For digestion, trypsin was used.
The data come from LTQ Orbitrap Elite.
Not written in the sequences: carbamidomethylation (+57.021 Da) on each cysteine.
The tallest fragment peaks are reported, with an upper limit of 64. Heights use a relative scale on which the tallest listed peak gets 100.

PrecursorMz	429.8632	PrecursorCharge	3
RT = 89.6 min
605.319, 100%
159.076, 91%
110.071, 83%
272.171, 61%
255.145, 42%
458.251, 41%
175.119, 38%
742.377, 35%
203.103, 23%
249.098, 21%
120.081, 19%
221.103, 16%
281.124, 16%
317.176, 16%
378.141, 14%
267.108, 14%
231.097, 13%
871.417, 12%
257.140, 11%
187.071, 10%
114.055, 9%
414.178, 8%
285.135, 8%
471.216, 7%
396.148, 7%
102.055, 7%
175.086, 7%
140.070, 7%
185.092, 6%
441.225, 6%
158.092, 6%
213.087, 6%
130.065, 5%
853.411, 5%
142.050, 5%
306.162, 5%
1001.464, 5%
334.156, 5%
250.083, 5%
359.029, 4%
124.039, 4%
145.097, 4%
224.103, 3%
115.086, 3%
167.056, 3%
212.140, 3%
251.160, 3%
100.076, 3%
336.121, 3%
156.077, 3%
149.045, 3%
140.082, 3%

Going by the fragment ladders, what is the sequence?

A neutral mass of 1286.568 Da follows from the precursor at m/z 429.8632 with charge 3+.

y-ion ladder, read starting at the C-terminus, from H2O plus a proton (19.018):
y1 175.119: +156.101 = R
y2 272.171: +97.052 = P
y3 458.251: +186.080 = W
y4 605.319: +147.068 = F
y5 742.377: +137.058 = H
y6 871.417: +129.040 = E
Intact peptide (MH+) less the final y ion: 416.16 = residues left unassigned

What the steps support is [gap 416.16]EHFWPR; they leave the rest open.

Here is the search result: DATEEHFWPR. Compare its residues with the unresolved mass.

DATE accounts for the 416.16 gap (calc. 416.154).
Its calculated mass is 1286.568 Da, and the precursor gives 1286.568.

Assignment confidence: 0.99
Fragment assignments: imm E 102.06, imm H 110.07, imm F 120.08, y1-NH3 158.09, a2 159.08, y1 175.12, b2 187.07, int(TE-CO) 203.10, int(TE-H2O) 213.09, int(TE) 231.10, int(EH-H2O) 249.10, y2-NH3 255.15, int(HF-CO) 257.14, int(EH) 267.11, y2 272.17, int(HF) 285.14, int(FW-CO) 306.16, int(FW) 334.16, int(EEH-H2O) 378.14, int(EEH) 396.15, int(EHF) 414.18, y3-NH3 441.23, y3 458.25, int(HFW) 471.22, y4 605.32, y5 742.38, y6-H2O 853.41, y6 871.42